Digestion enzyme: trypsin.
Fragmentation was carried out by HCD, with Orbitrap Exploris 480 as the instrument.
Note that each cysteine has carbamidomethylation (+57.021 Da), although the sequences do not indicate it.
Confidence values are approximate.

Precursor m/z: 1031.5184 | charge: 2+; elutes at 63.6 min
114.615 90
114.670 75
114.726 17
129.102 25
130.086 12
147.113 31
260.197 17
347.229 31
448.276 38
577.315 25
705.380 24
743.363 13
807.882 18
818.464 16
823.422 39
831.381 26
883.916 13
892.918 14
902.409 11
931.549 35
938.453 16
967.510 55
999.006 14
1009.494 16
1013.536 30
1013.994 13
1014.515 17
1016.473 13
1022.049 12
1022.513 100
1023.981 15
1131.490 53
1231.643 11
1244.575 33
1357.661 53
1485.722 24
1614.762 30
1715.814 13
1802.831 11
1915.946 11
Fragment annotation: y_1 +K 147.113; y_2 +L 260.197; y_3 +S 347.229; y_4 +T 448.276; y_5 +E 577.315; y_6 +Q 705.380; y_7 +L 818.464; y_8 +L 931.549; y_11 +AND 1231.643; y_14 2+ +REE 823.422; b_7 831.381; b_8 +A 902.409; b_9 +N 1016.473; b_10 +D 1131.490; b_11 +L 1244.575; b_12 +L 1357.661; b_13 +Q 1485.722; b_13 2+ 743.363; b_14 +E 1614.762; b_14 2+ 807.882; b_15 +T 1715.814; b_16 +S 1802.831; b_17 +L 1915.946; y_1-H2O 129.102; y_1-NH3 130.086; b_16-H2O 2+ 892.918; precursor-H2O 2+ 1022.513
Shortlist:
1) LTSDREEANDLLQETSLK: 0.99
Modified residues: none
Chemical formula: C85H144N24O35
Explained intensity: 65%
Measured neutral mass: 2061.022 Da
Residues the ladder does not order: L1-D4, R5-E7